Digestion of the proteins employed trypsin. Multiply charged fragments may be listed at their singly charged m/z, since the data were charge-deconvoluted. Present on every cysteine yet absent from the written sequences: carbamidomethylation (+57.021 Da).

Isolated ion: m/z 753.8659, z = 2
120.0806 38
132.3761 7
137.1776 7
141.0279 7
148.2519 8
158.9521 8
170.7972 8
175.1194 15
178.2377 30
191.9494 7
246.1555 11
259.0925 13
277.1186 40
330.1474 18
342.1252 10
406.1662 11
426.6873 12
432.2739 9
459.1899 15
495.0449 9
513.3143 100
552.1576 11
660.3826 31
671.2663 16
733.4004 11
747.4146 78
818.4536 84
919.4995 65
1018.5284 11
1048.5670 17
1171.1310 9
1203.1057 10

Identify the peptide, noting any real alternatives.
1. [-17.0265]-QAFEETASFPGIAR (confidence 0.99)

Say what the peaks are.
175.1194: y1, 246.1555: y2, 513.3143: y5, 660.3826: y6, 747.4146: y7, 818.4536: y8, 919.4995: y9, 330.1474: b3, 459.1899: b4, 671.2663: b6-18, 259.0925: EE internal, 277.1186: FE internal, 120.0806: Imm-F

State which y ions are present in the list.
y1, y2, y5, y6, y7, y8 and y9.

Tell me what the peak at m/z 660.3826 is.
m/z 660.3826 is identified as y6, representing the last 6 residues (FPGIAR), charge 1+.

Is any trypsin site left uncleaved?
Zero.